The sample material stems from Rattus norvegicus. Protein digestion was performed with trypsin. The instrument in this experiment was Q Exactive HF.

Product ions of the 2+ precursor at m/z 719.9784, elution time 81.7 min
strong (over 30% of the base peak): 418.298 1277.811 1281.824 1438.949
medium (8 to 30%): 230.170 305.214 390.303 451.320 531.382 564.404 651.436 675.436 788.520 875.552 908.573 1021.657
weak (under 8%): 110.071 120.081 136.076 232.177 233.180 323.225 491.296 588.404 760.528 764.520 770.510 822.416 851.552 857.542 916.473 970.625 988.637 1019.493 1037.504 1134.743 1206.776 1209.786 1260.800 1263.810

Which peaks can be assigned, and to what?
451.320  y1
564.404  y2
651.436  y3
764.520  y4
851.552  y5
908.573  y6
1021.657  y7
418.298  b1
531.382  b2
588.404  b3
675.436  b4
788.520  b5
875.552  b6
988.637  b7
770.510  b5-H2O
857.542  b6-H2O
970.625  b7-H2O
390.303  a1
760.528  a5
1438.949  p
305.214  whole tag

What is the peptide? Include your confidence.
{"(tmtpro)-ILGSISLK(tmtpro)": "very strong, 99%"}

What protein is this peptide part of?
Peroxisomal biogenesis factor 3 (Pex3, Q9JJK4), residues 190 to 197.

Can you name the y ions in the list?
y1, y2, y3, y4, y5, y6 and y7.

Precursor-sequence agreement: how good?
Compared with the calculated m/z (719.9781), the error amounts to +0.5 ppm.